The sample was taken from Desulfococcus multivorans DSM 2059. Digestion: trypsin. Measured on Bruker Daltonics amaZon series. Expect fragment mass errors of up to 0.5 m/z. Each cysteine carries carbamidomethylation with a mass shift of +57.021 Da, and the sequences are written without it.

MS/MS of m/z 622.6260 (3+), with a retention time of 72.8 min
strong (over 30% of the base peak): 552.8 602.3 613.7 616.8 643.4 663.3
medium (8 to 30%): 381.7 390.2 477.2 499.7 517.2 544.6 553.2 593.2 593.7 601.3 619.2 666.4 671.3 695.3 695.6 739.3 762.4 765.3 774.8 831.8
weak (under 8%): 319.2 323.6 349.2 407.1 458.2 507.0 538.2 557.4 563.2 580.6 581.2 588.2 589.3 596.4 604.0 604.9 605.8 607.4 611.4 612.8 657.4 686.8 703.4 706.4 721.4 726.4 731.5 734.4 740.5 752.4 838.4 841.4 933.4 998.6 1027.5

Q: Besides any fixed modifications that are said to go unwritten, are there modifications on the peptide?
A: Nope.

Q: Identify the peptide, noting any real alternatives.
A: ADAERYPETAVWSADGK
Assignment confidence: 99%
Competing matches: n/a

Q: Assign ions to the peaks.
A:
616.8 p-H2O^3
663.3 y6
602.3 b11^2
552.8 b10^2
762.4 y7
695.3 b12^2
517.2 b9^2
477.2 y5
739.3 b13^2
390.2 y4
593.2 b11-H2O^2 or y16-H2O^3
381.7 y7^2
765.3 b14-H2O^2
774.8 b14^2
740.5 y13^2
706.4 b6
319.2 y3

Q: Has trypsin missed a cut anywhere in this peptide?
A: The missed-cleavage count is 1, with no cut after R5.